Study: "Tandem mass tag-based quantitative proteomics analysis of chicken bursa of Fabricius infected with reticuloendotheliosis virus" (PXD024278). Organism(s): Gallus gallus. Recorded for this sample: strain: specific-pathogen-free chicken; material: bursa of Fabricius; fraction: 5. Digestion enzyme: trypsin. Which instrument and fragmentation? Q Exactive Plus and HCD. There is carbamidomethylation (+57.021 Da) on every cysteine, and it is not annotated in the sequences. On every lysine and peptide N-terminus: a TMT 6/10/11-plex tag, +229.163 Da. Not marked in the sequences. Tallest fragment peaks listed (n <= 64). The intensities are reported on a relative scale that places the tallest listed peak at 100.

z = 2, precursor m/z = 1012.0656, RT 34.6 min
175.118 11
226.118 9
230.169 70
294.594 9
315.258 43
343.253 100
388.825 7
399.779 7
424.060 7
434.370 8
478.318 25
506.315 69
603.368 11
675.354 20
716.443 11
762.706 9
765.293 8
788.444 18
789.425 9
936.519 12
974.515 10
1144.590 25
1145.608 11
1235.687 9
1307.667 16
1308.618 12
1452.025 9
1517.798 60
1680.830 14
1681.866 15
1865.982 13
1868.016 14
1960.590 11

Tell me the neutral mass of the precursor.
From (m/z − 1.00728) × 2 we get 2022.117 Da.

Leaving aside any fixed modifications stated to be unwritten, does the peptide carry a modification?
None.

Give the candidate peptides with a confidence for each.
#1 LYPLYGLGELPQGFAR, probability 0.99

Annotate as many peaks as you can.
343.25 b1 | 230.17 intact tag | 506.32 b2 | 1517.80 y14 | 315.26 a1 | 478.32 a2 | 1144.59 y11 | 675.35 y6 | 788.44 y7 | 1307.67 y12 | 603.37 b3 | 716.44 b4 | 175.12 y1 | 974.52 y9 | 1235.69 b9 | 226.12 int(PQ)

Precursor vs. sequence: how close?
+1.2 ppm, based on a calculated m/z of 1012.0643.

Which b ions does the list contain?
b1, b2, b3, b4 and b9.